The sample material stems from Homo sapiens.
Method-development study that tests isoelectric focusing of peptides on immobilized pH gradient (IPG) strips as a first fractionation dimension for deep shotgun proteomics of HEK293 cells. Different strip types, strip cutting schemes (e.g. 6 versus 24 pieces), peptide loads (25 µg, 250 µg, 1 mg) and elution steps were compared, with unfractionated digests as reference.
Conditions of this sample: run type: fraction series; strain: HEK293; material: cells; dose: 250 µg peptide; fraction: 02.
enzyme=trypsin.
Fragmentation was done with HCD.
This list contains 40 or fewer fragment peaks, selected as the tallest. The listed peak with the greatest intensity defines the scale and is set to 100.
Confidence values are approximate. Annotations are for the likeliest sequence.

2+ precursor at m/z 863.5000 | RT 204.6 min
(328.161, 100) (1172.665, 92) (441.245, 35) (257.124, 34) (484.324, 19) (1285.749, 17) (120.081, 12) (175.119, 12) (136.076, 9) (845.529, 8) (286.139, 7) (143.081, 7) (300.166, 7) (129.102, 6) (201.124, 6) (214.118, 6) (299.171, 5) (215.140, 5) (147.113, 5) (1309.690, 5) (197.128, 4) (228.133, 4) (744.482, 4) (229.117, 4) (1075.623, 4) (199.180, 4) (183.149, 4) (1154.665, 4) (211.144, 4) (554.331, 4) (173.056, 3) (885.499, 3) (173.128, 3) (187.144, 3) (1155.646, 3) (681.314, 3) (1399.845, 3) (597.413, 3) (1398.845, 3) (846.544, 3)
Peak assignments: y1 175.119 | y4 484.324 | y5 597.413 | y6 744.482 | y7 845.529 | y9 1075.623 | y10 1172.665 | y11 1285.749 | y12 1398.845 | b1 143.081 | b2 257.124 | b3 328.161 | b4 441.245 | b5 554.331 | y10-18 1154.665 | y10-17 1155.646 | a3 300.166 | int(LP-28) 183.149 | int(PV) 197.128 | int(LP) 211.144 | int(NAL) 299.171 | F immonium 120.081 | y12 isotope 1399.845
Peptide candidates:
- [+43.0058]-VNALLPTETFIPVIR: probable
Mods: carbamylation on the N-terminus
Formula: C80H132N20O22
Monoisotopic mass: 1724.9825 Da
Explained intensity: 83%
Cleavages seen: 11 of 14
Source protein: HEAT repeat-containing protein 1 (HEATR1, Q9H583)
Observed mass: 1724.985 Da
Residues whose order the peaks leave open: T7-E8, P12-I14